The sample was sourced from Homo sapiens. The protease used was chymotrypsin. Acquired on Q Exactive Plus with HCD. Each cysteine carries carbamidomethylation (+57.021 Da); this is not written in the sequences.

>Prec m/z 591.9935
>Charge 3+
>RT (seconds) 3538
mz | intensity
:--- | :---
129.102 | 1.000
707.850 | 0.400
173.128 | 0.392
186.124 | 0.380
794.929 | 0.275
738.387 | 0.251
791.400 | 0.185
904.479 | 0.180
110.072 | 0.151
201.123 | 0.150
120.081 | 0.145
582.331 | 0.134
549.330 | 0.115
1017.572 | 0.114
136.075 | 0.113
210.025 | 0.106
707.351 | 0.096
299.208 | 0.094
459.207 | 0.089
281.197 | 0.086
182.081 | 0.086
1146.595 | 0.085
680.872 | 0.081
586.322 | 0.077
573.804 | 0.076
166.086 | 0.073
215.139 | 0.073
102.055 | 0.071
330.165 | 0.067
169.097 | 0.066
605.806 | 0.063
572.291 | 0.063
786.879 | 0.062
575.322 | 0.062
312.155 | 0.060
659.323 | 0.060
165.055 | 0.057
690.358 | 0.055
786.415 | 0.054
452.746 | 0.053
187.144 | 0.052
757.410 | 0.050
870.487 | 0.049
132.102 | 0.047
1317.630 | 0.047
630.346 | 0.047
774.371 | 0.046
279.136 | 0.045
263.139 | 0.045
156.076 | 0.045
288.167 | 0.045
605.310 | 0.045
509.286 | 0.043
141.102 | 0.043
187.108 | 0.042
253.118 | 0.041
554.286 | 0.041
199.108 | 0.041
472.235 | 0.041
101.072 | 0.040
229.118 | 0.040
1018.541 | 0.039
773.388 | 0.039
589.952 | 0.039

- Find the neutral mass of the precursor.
  Taking the proton mass 1.00728 off the m/z and then multiplying by 3 gives 1772.959 Da.

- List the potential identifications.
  {"GKIDTIEIITDRQSGK": 0.99}

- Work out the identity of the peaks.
  129.102,y1-H2O
186.124,b2
794.929,y14++
738.387,y13++
791.400,y7
904.479,y8
1017.572,y9
299.208,b3
459.207,internal DTIE
281.197,b3-H2O
1146.595,y10
680.872,y12++
586.322,precursor-NH3+++
573.804,y10++
102.055,immonium E
330.165,internal IDT
169.097,b2-NH3
575.322,y5
312.155,internal IDT-H2O
690.358,y6
786.415,y14-NH3++
452.746,y8++
757.410,b7
870.487,b8
630.346,y11++
774.371,y7-NH3
288.167,y5++
509.286,y9++
141.102,b3-H2O++
187.108,y2-NH3
199.108,b4-NH3++
101.072,immonium Q
773.388,y7-H2O

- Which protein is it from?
  Heterogeneous nuclear ribonucleoproteins A2/B1 (HNRNPA2B1, P22626), residues 136 to 151.

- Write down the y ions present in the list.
  y5, y6, y7, y8, y9, y10, y11, y12, y13 and y14.

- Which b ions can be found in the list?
  b2, b3, b7 and b8.